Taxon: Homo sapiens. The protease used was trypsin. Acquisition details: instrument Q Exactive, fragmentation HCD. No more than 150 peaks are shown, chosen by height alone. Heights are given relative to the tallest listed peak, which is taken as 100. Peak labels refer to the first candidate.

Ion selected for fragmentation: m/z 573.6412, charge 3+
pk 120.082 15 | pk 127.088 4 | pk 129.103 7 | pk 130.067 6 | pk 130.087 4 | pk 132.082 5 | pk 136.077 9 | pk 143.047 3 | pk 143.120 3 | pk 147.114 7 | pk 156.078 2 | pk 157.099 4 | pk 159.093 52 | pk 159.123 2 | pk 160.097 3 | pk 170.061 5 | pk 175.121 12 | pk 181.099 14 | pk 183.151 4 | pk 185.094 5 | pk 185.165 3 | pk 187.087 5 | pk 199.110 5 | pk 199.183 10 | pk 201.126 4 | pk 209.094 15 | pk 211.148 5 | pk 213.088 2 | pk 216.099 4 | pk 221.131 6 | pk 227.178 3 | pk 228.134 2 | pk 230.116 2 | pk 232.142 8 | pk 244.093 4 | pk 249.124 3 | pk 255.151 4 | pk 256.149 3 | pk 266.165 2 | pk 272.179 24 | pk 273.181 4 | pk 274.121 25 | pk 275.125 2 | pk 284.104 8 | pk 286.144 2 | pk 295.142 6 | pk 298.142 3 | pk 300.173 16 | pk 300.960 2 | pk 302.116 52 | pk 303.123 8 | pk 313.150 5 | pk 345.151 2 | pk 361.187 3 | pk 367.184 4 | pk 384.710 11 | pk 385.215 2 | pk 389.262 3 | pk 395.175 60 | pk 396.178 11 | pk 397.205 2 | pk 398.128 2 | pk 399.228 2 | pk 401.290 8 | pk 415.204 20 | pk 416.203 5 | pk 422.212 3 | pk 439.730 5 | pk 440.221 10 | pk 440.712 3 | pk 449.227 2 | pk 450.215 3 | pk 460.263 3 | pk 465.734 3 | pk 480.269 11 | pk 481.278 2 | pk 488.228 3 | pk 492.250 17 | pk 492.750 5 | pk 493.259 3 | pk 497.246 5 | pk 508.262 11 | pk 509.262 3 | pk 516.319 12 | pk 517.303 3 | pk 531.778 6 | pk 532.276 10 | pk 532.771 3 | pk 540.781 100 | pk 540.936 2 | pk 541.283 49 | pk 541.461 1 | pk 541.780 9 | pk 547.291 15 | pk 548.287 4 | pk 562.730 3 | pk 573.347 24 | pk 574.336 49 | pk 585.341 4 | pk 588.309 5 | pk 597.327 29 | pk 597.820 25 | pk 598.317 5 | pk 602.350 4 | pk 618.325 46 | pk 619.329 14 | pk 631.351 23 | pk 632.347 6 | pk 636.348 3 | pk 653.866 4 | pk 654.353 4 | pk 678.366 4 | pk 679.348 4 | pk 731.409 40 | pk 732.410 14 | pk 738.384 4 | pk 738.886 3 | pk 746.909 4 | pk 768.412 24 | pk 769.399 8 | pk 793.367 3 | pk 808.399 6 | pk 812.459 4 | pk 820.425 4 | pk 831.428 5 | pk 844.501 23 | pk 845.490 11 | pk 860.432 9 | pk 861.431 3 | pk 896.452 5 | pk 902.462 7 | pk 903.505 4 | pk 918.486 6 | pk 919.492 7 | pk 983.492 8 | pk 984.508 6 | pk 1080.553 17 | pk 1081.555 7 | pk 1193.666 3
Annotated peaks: 175.121: y1 +R, 401.290: y3 +II, 516.319: y4 +D, 631.351: y5 +N[Deamidated], 768.412: y6 +H, 384.710: y6^2, 896.452: y7 +Q, 983.492: y8 +S, 492.250: y8^2, 1080.553: y9 +P, 540.781: y9^2, 597.327: y10^2 +L, 653.866: y11^2 +L, 746.909: y12^2 +W, 439.730: y7-18^2, 440.221: y7-17^2, 531.778: y9-18^2, 532.276: y9-17^2, 588.309: y10-18^2, 738.384: y12-17^2, 209.094: b2-18, 395.175: b3-18, 508.262: b4-18, 199.110: a2, 157.099: internal PS-28, 183.151: internal LP-28, 185.094: internal PS, 199.183: internal LL-28, 211.148: internal LP, 216.099: internal SQ, 227.178: internal LL, 272.179: internal WL-28, 300.173: internal WL, 450.215: internal PSQH, 159.093: immonium W, 160.097: immonium W isotope, 273.181: internal WL-28 isotope, 385.215: y6^2 isotope, 396.178: b3-18 isotope, 492.750: y8^2 isotope, 509.262: b4-18 isotope, 541.283: y9^2 isotope, 541.780: y9^2 2nd isotope, 738.886: y12-17^2 isotope, 1081.555: y9 isotope
Proposed peptide: EPWLLPSQHN[Deamidated]DIIR
Confidence in the match: very high
Modified residues: deamidation on N10
Error: +13.4 ppm
Share of listed intensity explained: 47%
Cleavages seen: 11 of 13
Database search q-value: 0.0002
Measured neutral mass: 1717.902 Da
Residues whose order the peaks leave open: E1-P2